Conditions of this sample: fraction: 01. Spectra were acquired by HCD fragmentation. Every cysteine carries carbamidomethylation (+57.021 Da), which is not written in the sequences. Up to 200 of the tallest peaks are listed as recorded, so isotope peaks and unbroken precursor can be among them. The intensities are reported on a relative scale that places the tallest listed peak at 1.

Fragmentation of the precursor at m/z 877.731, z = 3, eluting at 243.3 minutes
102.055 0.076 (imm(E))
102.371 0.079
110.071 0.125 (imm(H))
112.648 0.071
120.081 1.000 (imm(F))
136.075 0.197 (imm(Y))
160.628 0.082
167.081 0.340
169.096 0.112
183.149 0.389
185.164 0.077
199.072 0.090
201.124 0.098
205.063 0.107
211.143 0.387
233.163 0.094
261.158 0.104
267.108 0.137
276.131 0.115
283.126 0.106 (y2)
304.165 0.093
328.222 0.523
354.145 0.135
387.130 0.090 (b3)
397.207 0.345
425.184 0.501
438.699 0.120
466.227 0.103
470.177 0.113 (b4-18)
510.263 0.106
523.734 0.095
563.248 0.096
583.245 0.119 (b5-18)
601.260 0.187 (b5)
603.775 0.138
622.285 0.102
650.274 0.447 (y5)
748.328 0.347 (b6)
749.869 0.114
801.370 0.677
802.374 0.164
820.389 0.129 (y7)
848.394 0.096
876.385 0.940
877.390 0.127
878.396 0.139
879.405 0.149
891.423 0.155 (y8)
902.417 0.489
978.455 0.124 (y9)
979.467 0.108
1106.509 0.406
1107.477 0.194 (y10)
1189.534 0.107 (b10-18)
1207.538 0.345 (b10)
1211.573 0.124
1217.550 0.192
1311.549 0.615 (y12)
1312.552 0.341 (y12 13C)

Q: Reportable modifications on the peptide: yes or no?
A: Yes. Reportable: oxidation on M13.

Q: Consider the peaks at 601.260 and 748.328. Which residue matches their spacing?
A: The gap is 147.068, which matches phenylalanine (F), residue mass 147.068.

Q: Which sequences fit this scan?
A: CPETLFQPSFIGM(+15.99)ESAGIHETTY
Assignment confidence: very strong, 99%
Competing matches: -

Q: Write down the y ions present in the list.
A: y2, y5, y7, y8, y9, y10 and y12.